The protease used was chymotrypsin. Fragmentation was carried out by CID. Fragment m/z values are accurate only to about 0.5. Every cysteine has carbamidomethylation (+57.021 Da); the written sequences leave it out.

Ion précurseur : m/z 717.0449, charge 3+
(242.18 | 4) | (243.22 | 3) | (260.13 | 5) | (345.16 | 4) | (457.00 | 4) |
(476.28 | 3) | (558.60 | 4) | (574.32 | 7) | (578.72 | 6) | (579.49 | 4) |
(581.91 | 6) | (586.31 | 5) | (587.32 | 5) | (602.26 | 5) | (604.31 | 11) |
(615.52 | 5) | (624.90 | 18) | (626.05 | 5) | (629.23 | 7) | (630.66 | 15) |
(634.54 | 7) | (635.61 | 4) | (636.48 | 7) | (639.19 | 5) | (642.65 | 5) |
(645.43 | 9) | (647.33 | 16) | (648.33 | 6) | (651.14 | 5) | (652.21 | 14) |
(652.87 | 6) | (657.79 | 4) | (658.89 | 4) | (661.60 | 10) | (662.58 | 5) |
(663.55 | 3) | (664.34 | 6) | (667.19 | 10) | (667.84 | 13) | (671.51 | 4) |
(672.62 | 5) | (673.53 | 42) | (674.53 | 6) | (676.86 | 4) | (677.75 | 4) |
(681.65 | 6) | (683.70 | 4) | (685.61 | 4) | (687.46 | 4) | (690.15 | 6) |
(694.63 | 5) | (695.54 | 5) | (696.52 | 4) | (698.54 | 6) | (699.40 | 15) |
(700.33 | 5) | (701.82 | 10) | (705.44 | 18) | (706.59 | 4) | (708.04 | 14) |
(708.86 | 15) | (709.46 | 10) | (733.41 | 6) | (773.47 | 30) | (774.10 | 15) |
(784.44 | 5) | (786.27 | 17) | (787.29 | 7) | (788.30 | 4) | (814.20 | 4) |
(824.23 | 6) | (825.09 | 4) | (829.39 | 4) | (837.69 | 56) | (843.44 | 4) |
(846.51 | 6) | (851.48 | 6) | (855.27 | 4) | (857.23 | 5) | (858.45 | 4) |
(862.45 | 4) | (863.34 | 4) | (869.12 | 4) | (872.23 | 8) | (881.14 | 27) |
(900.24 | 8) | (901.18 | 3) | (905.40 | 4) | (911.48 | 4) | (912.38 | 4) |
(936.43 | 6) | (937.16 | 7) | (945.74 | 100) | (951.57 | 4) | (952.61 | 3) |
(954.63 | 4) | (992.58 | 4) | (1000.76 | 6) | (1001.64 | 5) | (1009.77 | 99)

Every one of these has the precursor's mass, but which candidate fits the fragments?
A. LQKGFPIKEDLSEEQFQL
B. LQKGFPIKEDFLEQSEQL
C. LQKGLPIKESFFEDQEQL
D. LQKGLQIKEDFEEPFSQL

(B)
Tally of matched b and y ions: 16 for A, 22 for B, 8 for C and 6 for D.

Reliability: 99%
Fragment annotation:
260.13	y2
476.28	y4
574.32	b5
604.31	y5
652.21	b11 2+
671.51	b6
673.53	b17 3+
708.86	b12 2+
733.41	y6
773.47	b13 2+
784.44	b7
837.69	b14 2+
846.51	y7
881.14	b15 2+
945.74	b16 2+
1009.77	b17 2+